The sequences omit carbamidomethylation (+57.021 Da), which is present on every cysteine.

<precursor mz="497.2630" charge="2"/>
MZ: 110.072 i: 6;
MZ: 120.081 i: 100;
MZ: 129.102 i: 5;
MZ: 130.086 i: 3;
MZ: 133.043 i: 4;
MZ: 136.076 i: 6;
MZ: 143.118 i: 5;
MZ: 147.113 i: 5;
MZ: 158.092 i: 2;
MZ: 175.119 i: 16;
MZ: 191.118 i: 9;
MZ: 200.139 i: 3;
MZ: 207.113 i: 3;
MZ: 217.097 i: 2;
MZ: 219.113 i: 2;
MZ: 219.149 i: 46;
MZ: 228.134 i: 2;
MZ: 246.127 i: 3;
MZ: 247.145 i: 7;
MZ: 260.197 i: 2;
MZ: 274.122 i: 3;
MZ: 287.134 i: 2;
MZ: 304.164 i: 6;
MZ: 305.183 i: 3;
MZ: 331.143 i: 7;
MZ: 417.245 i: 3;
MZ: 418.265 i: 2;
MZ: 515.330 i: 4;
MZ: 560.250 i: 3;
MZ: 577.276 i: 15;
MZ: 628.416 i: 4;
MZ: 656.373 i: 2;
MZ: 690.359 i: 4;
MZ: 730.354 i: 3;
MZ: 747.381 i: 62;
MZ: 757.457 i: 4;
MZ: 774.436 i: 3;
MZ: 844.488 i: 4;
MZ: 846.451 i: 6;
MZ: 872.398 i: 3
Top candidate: FVGICIER (very strong, 99%)
Mods: only the fixed ones | Calculated monoisotopic mass: 992.5113 Da | Mass error: +0.1 ppm | Backbone bonds with an ion: 7 of 7 | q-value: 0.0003 | Precursor neutral mass: 992.511 Da | Order taken from the database: none
Peak identities:
120.081	imm. F
133.043	imm. C(cam)
158.092	y1-NH3+
175.119	y1+
219.149	a2+
246.127	internal-IC-CO
247.145	b2+
274.122	internal-IC
287.134	y2-NH3+
304.164	b3+
331.143	internal-GIC
417.245	b4+
560.250	y4-NH3+
577.276	b5+
690.359	b6+
730.354	y6-NH3+
747.381	y6+
846.451	y7+

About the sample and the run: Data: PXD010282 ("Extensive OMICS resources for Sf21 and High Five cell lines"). The study covers Spodoptera frugiperda and Trichoplusia ni. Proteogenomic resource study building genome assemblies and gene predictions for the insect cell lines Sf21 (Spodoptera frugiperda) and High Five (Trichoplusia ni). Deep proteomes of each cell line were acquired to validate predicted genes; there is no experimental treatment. The sample: strain: Sf21; material: cells; extract: tryptic peptides, high pH reversed-phase prefractionated; method: MaxQuant Andromeda peak list, HCD FTMS. Digestion was done with trypsin. The software merged each recognised isotope cluster into one peak at charge 1.